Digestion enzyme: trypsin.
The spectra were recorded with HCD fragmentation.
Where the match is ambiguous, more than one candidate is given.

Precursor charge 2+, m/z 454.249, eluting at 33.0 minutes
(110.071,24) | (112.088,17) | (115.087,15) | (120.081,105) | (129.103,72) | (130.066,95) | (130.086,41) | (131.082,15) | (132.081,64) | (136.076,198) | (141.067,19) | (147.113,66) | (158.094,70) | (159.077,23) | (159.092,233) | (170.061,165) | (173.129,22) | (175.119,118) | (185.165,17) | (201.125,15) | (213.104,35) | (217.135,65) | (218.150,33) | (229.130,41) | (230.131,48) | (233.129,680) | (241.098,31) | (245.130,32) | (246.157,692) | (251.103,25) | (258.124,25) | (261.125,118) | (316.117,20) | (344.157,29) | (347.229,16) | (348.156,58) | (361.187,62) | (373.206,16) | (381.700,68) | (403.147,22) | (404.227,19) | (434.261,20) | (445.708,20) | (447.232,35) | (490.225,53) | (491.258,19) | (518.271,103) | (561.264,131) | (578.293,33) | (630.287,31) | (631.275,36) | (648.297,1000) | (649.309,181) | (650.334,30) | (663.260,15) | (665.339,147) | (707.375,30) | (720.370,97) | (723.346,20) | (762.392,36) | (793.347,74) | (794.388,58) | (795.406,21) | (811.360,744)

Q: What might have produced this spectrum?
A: LSSWSSLK
Probability: 95%

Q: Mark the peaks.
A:
147.11 → y1
347.23 → y3
434.26 → y4
707.38 → y6
201.13 → b2
561.26 → b5
648.30 → b6
129.10 → y1-18
130.09 → y1-17
630.29 → b6-18
173.13 → a2
159.09 → imm. W
Another precursor seems to contribute: FPFAANSR/2 at m/z 455.23, with y1 175.12, b2 245.13, y4 447.23, y5 518.27, y6 665.34, y7 762.39